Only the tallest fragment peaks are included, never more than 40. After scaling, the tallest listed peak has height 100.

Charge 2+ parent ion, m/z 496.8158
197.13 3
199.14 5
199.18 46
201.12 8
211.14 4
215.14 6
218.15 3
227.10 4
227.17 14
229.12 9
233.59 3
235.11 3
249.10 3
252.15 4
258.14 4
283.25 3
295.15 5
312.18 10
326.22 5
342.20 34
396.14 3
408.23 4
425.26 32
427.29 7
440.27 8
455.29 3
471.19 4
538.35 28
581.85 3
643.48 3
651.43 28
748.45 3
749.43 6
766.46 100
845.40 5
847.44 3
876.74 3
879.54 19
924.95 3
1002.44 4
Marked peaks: y2 (312.18), y3 (425.26), y4 (538.35), y5 (651.43), y5 2+ (326.22), y6 (766.46), y7 (879.54), y7 2+ (440.27), b2 (227.17), b3 (342.20), b4 (455.29), y2-NH3 (295.15), y3-NH3 (408.23), y6-H2O (748.45), y6-NH3 (749.43), a2 (199.18), a4 (427.29), int(LD-CO) (201.12), int(LD) (229.12)
Matches:
* LLDLILHR | 99%
Molecular formula: C46H81N13O11 | Mass error: -0.8 ppm | Backbone bonds with an ion: 6 of 7 | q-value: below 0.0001 | From protein: Maltokinase (treS, Q8KAR7) | Residues: 691-698 | Observed mass: 991.617 Da | Order not fixed by the main ion series: H7-R8

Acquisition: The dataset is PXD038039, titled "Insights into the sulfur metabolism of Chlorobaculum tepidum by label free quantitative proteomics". Sampled organism(s): Chlorobaculum tepidum TLS. Recorded for this sample: material: whole cell lysate; time: 40 hours post incubation. Cleaved with trypsin. Fragmentation by HCD.